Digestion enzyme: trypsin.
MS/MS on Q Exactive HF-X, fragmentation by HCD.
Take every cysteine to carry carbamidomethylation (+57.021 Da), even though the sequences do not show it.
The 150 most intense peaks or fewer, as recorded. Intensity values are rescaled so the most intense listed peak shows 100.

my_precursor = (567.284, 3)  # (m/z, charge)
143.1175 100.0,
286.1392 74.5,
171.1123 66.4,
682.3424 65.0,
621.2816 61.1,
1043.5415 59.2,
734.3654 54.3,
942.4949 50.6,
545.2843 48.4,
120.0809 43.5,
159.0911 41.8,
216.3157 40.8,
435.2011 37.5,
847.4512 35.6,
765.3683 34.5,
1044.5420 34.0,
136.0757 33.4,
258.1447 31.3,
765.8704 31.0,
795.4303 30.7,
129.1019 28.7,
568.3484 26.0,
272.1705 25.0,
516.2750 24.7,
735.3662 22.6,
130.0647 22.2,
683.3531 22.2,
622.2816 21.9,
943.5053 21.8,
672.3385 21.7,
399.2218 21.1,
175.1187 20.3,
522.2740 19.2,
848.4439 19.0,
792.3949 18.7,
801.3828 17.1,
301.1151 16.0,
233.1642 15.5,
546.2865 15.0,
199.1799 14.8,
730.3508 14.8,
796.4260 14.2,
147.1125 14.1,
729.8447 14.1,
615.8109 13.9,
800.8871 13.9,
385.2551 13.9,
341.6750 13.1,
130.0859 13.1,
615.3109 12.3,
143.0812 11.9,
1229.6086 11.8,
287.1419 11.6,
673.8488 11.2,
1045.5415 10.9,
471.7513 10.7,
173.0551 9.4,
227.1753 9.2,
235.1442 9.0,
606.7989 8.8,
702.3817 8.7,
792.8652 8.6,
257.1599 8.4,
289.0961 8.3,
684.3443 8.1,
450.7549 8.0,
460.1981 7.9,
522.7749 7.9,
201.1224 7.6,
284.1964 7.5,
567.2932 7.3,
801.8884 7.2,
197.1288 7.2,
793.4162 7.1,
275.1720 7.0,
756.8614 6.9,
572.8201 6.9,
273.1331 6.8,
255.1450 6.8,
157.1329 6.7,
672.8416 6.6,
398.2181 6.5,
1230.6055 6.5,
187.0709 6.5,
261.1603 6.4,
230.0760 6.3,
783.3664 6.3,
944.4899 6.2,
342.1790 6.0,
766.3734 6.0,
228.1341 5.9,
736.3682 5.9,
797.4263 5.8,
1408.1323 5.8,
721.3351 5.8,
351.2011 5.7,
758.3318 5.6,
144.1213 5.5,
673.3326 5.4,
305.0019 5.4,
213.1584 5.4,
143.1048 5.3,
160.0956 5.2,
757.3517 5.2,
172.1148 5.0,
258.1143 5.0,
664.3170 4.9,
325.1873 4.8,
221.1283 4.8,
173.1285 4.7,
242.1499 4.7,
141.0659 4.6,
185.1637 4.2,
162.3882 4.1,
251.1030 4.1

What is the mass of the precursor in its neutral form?
(m/z − 1.00728) × 3 = 1698.830 Da.

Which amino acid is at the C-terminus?
Arginine, i.e. R.

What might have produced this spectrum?
1) VAADNWTFLHCLPR, probability 0.99

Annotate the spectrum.
y1: 175.1187
y2: 272.1705
y3: 385.2551
y4: 545.2843
y5: 682.3424
y5^2+: 341.6750
y6: 795.4303
y6^2+: 398.2181
y7: 942.4949
y7^2+: 471.7513
y8: 1043.5415
y8^2+: 522.2740
y9: 1229.6086
y9^2+: 615.3109
y10^2+: 672.3385
y11^2+: 729.8447
y12^2+: 765.3683
y13^2+: 800.8871
b2: 171.1123
b3: 242.1499
y2-NH3: 255.1450
y9-NH3^2+: 606.7989
y11-NH3^2+: 721.3351
y12-NH3^2+: 756.8614
a2: 143.1175
int. AA: 143.0812
int. AD: 187.0709
int. DN: 230.0760
int. FL-CO: 233.1642
int. FL: 261.1603
int. ADN: 301.1151
imm F: 120.0809
imm W: 159.0911
a2 isotope: 144.1213
imm W isotope: 160.0956
b2 isotope: 172.1148
y5^2+ isotope: 342.1790
y8^2+ isotope: 522.7749
y4 isotope: 546.2865
y9^2+ isotope: 615.8109
y10^2+ isotope: 672.8416
y11^2+ isotope: 730.3508
y12^2+ isotope: 765.8704
y12^2+ 2nd isotope: 766.3734
y13^2+ isotope: 801.3828
y13^2+ 2nd isotope: 801.8884
y7 isotope: 943.5053
y8 isotope: 1044.5420
y8 2nd isotope: 1045.5415
y9 isotope: 1230.6055
Likely also present: DGLLLWCQK, charge 2, m/z 566.80; its peaks: y1 147.1125, b2 173.0551, y2 275.1720, b3 286.1392, b4 399.2218, y3 435.2011, y4 621.2816, y5 734.3654, y6 847.4512